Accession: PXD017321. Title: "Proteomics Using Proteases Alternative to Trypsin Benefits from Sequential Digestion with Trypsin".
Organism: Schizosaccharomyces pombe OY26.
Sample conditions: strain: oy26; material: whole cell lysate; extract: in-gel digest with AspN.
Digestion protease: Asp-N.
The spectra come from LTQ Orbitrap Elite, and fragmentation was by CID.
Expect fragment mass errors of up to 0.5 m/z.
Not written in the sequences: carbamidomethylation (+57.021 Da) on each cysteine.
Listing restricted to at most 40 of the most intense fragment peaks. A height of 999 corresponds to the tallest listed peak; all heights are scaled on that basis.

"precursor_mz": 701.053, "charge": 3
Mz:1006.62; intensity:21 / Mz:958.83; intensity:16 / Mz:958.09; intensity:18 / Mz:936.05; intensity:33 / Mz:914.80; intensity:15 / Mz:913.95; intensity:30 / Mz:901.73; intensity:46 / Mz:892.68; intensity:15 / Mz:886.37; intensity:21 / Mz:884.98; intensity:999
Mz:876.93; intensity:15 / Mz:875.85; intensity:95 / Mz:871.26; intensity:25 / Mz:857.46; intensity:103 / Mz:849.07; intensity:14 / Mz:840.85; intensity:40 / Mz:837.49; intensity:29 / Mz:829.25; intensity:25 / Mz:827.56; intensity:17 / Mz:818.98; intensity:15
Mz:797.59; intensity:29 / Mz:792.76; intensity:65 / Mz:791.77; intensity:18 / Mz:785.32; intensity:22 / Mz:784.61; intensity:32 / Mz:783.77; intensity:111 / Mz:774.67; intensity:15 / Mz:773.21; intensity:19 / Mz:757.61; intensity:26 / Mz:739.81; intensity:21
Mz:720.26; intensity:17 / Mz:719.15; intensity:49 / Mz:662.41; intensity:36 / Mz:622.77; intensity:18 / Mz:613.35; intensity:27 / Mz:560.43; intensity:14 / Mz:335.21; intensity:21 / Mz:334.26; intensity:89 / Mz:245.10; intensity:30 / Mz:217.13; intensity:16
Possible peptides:
1) DAIEAALRGKKVWESLPFA (confident, 99%)
PTMs: none | Molecular formula: C97H153N25O27 | Calculated mass: 2100.1368 Da | Bond coverage: 3 of 18 | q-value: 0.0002 | Protein's organism: Schizosaccharomyces pombe
Peak identities:
884.98 b16^2+
875.85 b16-18^2+ or b16-17^2+
334.26 y3
901.73 y16^2+
1006.62 b18^2+